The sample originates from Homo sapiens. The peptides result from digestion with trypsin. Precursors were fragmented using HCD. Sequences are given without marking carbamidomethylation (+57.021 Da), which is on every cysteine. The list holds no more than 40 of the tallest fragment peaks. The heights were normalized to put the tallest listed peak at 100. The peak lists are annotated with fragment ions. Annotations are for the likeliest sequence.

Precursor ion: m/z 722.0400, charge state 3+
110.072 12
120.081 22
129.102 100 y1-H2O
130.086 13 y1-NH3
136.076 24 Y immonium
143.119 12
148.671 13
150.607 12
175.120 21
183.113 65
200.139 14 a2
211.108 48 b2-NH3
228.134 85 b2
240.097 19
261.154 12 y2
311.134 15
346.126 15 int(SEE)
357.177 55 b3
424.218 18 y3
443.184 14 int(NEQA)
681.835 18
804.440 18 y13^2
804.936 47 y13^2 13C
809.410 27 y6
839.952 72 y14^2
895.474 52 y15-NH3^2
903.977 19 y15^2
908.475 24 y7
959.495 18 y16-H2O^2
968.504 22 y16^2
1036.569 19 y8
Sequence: LNEQASEEILKVEQKYNK isolated at M+1
Estimated confidence: 0.80
Not ruled out: LNEQ[+0.9840]ASEEILKVEQKYNK (confidence 0.05)
Deamidation and a 13C precursor both add about 1 Da.
Source protein: Protein SET (SET, Q01105) | Residues: 58-75 | Taxon: Homo sapiens | Neutral mass: 2163.098 Da (M+1 peak)